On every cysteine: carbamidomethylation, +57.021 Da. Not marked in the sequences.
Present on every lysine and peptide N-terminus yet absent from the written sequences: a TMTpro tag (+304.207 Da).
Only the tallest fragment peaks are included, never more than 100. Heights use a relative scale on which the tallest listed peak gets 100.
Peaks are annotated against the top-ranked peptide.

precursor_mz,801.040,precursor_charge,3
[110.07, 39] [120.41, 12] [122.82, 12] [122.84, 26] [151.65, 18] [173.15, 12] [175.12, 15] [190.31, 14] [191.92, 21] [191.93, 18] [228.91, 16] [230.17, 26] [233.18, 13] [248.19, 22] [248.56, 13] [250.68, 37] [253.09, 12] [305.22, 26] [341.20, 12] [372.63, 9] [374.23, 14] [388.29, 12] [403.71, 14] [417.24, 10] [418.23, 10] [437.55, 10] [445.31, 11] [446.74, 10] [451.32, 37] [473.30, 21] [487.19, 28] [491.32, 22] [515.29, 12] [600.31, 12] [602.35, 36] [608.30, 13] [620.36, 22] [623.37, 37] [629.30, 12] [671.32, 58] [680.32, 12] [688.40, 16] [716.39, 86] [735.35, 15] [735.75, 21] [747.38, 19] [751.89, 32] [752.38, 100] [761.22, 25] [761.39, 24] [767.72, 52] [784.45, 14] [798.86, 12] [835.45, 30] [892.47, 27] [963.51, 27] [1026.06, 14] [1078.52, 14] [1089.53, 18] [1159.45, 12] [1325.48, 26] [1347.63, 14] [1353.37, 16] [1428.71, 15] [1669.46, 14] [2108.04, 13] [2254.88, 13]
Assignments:
451.32 y1 +K
623.37 y3 +GD
835.45 y5 +PD
418.23 y5++
892.47 y6 +G
446.74 y6++
963.51 y7 +A
1078.52 y8 +D
608.30 y9++ +H
602.35 b3-H3PO4
110.07 imm. H
305.22 cleaved tag
Plausible peptides:
1) S(ph)LDGVSENHDAGPDGDK, probability 0.55
2) SLDGVS(ph)ENHDAGPDGDK, probability 0.45
Neutral mass: 2400.098 Da

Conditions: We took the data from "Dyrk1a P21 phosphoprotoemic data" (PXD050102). The biological material was derived from Mus musculus. Recorded for this sample: material: whole brain; time: postnatal day 21; extract: phosphopeptide immunoaffinity enrichment. The protease used was trypsin. Mass spectrometer: Orbitrap Fusion. Fragmentation method: HCD.